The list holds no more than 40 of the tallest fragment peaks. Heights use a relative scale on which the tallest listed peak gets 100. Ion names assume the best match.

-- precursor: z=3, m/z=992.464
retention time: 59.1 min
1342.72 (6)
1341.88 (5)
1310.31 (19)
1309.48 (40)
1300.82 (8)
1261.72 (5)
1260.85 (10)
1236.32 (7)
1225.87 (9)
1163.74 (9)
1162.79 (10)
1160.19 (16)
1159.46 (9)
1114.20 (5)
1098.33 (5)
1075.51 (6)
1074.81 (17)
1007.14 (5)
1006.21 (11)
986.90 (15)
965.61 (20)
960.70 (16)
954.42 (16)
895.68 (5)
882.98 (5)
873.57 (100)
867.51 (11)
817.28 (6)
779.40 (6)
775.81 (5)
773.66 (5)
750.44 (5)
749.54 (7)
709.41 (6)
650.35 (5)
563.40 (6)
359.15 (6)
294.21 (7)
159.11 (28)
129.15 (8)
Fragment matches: 873.57 (y22+++); 1309.48 (y22++); 159.11 (immonium W); 965.61 (b9+); 1074.81 (y17++); 954.42 (y24+++); 986.90 (precursor-H2O+++); 1006.21 (y16++); 867.51 (y22-H2O+++ or y22-NH3+++); 1260.85 (y21++); 1159.46 (y19++); 129.15 (y1-H2O+); 294.21 (y2+); 749.54 (y6+); 359.15 (b3+); 817.28 (y20+++); 1114.20 (b19++); 1341.88 (b23++); 773.66 (y19+++); 650.35 (y5+)
Peptide matches:
1) DGWPAMGIHGDKSQQERDW[Dioxidation]VLNEFK, probability 35%
Neutral mass: 2974.370 Da

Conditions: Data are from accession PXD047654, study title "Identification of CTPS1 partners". Organism: Homo sapiens. Conditions of this sample: strain: HEK293T; material: cells; extract: GFP-Trap immunoprecipitate, on-bead tryptic digest. The protein sample was treated with trypsin for digestion. Fragment spectra were generated by HCD and measured on Orbitrap Fusion. MS2 resolution: low (0.5 m/z tolerance).